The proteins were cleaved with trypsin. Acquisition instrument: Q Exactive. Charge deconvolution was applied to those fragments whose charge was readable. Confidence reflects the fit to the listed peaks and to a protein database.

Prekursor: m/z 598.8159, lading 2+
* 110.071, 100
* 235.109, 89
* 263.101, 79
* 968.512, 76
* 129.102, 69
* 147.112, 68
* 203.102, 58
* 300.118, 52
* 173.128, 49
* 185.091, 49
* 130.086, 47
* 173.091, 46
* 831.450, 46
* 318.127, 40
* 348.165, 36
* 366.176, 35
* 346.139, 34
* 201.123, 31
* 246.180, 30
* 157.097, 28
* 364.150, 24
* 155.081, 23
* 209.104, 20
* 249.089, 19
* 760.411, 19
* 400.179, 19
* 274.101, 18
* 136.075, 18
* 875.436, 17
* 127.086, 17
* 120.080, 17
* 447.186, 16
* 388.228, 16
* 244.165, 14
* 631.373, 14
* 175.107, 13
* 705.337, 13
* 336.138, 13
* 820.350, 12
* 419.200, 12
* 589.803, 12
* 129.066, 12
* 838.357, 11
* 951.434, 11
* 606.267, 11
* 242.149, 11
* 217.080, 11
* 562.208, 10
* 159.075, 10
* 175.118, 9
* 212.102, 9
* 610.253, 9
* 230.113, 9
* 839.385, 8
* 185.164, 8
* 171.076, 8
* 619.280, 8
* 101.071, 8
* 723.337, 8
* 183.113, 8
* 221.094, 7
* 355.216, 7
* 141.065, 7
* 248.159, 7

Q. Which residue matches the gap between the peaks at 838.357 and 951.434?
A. Delta = 113.077; match: leucine or isoleucine (L/I) (residue mass 113.084).

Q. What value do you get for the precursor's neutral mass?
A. M = (m/z − 1.00728) × 2 = 1195.617 Da.

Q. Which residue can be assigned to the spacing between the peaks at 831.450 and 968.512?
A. Observed difference: 137.062. Matching residue: histidine (H). Residue mass: 137.059.

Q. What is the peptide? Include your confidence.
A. EVHAEAGSGLVK, confident

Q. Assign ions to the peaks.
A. 110.071: Imm-H | 129.102: y1-H2O+ | 130.086: y1-NH3+ | 147.112: y1+ | 201.123: a2+ | 246.180: y2+ | 348.165: b3-H2O+ | 366.176: b3+ | 419.200: b4-H2O+ | 589.803: precursor-H2O++ | 619.280: b6-H2O+ | 631.373: y7+ | 760.411: y8+ | 820.350: b9-H2O+ | 831.450: y9+ | 838.357: b9+ | 951.434: b10+ | 968.512: y10+

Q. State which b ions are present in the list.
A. b3, b9 and b10.

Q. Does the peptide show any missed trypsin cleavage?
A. No missed sites.